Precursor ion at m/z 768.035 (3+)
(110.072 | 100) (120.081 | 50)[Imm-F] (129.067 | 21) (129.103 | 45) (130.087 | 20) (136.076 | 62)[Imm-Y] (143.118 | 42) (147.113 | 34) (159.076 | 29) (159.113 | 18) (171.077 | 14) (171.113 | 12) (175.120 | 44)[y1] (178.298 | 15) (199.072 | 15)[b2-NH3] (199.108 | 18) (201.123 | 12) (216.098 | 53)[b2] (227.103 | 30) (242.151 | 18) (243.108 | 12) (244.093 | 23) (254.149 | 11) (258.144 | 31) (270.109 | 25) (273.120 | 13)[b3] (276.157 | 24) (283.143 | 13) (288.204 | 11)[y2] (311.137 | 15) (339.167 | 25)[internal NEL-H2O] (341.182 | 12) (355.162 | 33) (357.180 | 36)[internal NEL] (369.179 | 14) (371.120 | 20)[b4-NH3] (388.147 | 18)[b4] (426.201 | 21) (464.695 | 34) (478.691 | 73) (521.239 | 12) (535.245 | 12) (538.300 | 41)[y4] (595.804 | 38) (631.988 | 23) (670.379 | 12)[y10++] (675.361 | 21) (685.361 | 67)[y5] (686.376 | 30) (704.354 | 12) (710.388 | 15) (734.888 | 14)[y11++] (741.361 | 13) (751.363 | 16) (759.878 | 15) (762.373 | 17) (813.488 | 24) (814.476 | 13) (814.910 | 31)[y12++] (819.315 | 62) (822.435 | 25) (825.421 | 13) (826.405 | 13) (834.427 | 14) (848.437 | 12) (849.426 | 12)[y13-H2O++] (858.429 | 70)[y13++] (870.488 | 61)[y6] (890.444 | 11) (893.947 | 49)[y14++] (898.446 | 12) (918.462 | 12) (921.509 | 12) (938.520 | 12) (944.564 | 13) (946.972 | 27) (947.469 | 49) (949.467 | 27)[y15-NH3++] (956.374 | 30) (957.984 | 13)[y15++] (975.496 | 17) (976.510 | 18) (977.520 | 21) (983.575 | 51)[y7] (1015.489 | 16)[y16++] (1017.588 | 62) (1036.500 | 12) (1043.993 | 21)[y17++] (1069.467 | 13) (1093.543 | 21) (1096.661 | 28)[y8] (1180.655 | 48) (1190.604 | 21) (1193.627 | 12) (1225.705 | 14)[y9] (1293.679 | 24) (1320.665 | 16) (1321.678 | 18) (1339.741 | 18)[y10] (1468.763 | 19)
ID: TNGDQASC(+57.02)ENELLK(+57.02)FSYIR 90%
Formula: C97H152N28O35S | Monoisotopic mass: 2301.0696 Da | Intensity explained: 35% | Bond coverage: 16 of 18 | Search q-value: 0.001 | Taxon: Homo sapiens | Neutral mass: 2301.083 Da

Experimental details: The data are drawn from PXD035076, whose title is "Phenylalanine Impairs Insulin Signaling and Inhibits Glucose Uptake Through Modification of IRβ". The sample was obtained from Homo sapiens. Sample details: strain: HepG2; material: cells; genotype: ectopic expression of FLAG-tagged insulin receptor; extract: anti-FLAG immunoprecipitation of insulin receptor, on-bead trypsin digest. Cleavage enzyme: trypsin. Fragmentation by HCD; spectra measured on Orbitrap Fusion Lumos.